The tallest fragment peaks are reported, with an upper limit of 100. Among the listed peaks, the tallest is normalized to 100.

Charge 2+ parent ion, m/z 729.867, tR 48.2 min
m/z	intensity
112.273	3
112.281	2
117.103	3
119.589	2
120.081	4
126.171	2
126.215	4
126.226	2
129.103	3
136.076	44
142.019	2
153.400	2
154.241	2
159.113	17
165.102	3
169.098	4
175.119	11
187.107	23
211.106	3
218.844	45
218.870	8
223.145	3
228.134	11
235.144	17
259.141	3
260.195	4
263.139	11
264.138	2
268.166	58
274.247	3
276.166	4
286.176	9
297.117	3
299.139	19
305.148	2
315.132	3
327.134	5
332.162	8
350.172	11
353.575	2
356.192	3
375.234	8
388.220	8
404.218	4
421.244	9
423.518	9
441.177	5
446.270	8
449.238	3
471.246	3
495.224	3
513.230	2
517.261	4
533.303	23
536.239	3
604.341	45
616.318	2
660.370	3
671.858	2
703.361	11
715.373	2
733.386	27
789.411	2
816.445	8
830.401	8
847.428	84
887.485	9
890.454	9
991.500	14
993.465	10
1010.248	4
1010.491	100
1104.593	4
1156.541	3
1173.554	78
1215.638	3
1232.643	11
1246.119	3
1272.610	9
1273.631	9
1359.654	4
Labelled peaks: y1 +R 175.119; y2 +T 276.166; y3 +V 375.234; y4 +A 446.270; y5 +S 533.303; y6 +A 604.341; y7 +E 733.386; y8 +N 847.428; y9 +Y 1010.491; y10 +Y 1173.554; y11 +V 1272.610; y12 +S 1359.654; b2 +VS 187.107; b3 +V 286.176; b4 +Y 449.238; y2-NH3 259.141; y7-H2O 715.373; y8-NH3 830.401; y9-NH3 993.465; b2-H2O 169.098; b3-H2O 268.166; a2 159.113; a4 421.244; int VY-CO 235.144; int VY 263.139; int YY-CO 299.139; int YY 327.134; int SVY-H2O 332.162; int SVY 350.172; int YYN 441.177; int SVYY 513.230; imm Y 136.076
Top candidate: VSVYYNEASAVTR, probability 99%
Mods: none; Elemental formula: C64H99N17O22; Backbone bonds with an ion: 12 of 12; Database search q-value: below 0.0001; Protein: Tubulin beta-3 chain (betaTub60D, P08841); Residues: 47-59; Protein's organism: Drosophila melanogaster; Neutral mass: 1457.719 Da; Order taken from the database: none
Looks chimeric with: EAGGGSLAISVEGPSK, 2+, precursor 729.88. Ions: y4 388.220; y5 517.261; y7 703.361; y8 816.445; y9 887.485

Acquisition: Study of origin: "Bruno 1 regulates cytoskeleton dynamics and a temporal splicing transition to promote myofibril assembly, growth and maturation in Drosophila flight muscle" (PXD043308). The analysed material came from Drosophila melanogaster. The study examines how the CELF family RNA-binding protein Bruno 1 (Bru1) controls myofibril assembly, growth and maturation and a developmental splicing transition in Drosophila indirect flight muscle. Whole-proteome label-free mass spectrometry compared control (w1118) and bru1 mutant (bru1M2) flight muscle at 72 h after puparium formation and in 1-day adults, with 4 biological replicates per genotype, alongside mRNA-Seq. Cleavage enzyme: trypsin. Instrument and fragmentation method: Q Exactive HF, HCD.